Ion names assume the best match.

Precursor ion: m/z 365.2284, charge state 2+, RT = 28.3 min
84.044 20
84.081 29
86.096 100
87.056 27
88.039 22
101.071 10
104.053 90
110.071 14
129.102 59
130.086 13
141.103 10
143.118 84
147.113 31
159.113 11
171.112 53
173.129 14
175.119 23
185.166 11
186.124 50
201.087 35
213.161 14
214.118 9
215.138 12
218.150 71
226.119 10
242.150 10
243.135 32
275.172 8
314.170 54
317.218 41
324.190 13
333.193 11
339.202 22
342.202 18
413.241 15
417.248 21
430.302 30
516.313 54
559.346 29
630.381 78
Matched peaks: y1 +K (147.113); y2 +A (218.150); y3 +V (317.218); y4 +L (430.302); y5 +E (559.346); y6 +A (630.381); b2 +VA (171.112); b4 +EL (413.241); y1-H2O (129.102); y1-NH3 (130.086); a2 (143.118); int LV-CO (185.166); int AE (201.087); int LV (213.161); int EL-CO (215.138); int EL (243.135); int AEL (314.170); int ELV-H2O (324.190); int ELV (342.202); Imm-E-H2O (84.044); Imm-K-NH3 (84.081); Imm-L/I (86.096)
Candidate: VAELVAK - 0.99
Mass error: -1.4 ppm
Share of listed intensity explained: 67%
Bonds covered: 6 of 6
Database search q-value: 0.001
Protein match: Elongation factor Ts (tsf, Q1LNF7)
Taxon: Cupriavidus metallidurans
Neutral mass: 728.442 Da
Order not fixed by the main ion series: none

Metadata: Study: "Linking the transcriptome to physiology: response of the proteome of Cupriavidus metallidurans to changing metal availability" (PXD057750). The sample derives from Cupriavidus metallidurans CH34. Conditions of this sample: medium: Tris-buffered mineral salt medium with sodium gluconate. The protease used was trypsin. The instrument was Orbitrap Exploris 480, and the fragmentation method was HCD.